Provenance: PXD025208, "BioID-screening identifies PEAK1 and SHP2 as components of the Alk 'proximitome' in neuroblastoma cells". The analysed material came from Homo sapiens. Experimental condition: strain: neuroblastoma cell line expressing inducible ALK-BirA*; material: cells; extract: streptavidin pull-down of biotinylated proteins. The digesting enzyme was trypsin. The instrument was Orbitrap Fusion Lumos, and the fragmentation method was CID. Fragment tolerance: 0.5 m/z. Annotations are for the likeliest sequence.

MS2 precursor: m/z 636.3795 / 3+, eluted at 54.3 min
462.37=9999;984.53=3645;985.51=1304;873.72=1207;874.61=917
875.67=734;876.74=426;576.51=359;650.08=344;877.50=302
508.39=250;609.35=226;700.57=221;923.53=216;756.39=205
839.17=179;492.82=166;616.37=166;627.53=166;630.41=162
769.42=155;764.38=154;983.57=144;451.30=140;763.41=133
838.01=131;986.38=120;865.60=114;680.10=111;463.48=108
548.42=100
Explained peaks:
508.39 → y2 +GK[+304.2071]
609.35 → y3 +T
756.39 → y4 +F
984.53 → y6 +PM
923.53 → b3 +[+304.2071]-K[+304.2071]AD
462.37 → b3^2
576.51 → b5^2 +PM
650.08 → b6^2 +F
700.57 → b7^2 +T
985.51 → y6 M+1
Peptide matches:
* [+304.2071]-K[+304.2071]ADPMFTGK[+304.2071] | high, 99%
Modified residues: a TMTpro tag on the N-terminus, a TMTpro tag on K1 and a TMTpro tag on K9; Explained intensity: 74%; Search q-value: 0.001; Protein match: G protein-regulated inducer of neurite outgrowth 1 (GPRIN1, Q7Z2K8); Location: 176-184